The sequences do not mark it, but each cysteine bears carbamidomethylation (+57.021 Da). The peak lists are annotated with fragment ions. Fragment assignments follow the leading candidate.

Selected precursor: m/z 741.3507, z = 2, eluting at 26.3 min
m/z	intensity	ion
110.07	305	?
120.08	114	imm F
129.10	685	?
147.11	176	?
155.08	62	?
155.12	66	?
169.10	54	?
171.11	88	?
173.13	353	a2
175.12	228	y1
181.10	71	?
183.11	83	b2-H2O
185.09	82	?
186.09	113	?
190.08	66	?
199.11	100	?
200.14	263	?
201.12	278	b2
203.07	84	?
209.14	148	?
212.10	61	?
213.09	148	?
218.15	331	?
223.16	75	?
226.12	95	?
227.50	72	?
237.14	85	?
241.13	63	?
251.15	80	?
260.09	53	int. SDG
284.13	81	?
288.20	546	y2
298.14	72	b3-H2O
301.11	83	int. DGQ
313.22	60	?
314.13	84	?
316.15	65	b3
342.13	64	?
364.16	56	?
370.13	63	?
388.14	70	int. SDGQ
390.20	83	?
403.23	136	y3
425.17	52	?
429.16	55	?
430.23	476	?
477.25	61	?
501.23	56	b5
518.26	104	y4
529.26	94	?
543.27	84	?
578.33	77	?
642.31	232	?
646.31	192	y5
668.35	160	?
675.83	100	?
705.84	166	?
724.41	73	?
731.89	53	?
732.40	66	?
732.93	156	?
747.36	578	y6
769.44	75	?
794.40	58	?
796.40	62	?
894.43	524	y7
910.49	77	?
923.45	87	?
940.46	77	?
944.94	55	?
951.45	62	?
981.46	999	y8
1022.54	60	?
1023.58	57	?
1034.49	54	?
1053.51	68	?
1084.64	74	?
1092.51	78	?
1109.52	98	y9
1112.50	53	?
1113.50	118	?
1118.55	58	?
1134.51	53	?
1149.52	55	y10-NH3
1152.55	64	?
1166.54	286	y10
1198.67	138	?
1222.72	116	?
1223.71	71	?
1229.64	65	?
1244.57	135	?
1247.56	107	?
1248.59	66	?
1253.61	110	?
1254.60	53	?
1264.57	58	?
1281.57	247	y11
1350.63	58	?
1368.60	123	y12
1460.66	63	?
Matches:
#1 LSDGQSFTQDDLR, probability 0.99
Mods: none | Molecular formula: C61H96N18O25 | Calculated monoisotopic mass: 1480.6794 Da | Share of listed intensity explained: 40% | Species: Bos taurus | Neutral mass: 1480.687 Da

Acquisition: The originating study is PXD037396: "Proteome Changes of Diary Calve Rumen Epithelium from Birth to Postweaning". Sample species: Bos taurus. Sample conditions: strain: Holstein; material: rumen epithelium. The protein sample was treated with trypsin for digestion. These are HCD spectra acquired on Q Exactive HF.